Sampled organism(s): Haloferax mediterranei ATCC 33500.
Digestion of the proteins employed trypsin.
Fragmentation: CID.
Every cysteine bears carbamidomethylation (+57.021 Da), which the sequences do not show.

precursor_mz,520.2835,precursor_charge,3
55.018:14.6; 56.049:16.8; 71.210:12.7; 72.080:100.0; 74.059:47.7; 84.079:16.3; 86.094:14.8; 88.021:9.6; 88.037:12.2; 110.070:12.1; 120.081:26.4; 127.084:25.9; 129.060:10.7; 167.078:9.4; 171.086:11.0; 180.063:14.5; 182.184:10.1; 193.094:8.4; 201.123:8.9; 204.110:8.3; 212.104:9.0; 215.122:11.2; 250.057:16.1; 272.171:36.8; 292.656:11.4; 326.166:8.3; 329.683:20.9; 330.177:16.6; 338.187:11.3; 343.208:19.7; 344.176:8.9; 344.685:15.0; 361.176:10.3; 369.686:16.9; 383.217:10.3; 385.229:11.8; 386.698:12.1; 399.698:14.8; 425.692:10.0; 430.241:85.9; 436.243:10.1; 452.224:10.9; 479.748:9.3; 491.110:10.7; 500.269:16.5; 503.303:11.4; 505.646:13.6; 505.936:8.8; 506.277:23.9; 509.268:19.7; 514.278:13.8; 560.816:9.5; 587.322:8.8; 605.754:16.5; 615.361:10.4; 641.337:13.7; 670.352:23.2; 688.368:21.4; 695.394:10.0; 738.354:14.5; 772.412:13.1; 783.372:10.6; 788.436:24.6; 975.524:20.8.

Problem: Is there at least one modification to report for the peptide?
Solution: Yes, list carbamylation on K10.

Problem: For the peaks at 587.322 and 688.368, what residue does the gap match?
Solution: Gap 101.046: threonine (T), residue mass 101.048.

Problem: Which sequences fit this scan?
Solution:
- KPDVFTVNGK(carb)SAPR (prob. 0.90)

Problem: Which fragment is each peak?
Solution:
72.080,immonium V
74.059,immonium T
120.081,immonium F
272.171,y2
292.656,y5-NH3++
329.683,y6++
330.177,K(carb)SA internal
343.208,y3
344.685,b6++
430.241,y4
436.243,y8++
479.748,b9++
514.278,p-H2O+++
587.322,b5
641.337,y6-NH3
670.352,b6-H2O
688.368,b6
772.412,y7

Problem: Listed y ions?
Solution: y2, y3, y4, y6, y7 and y8.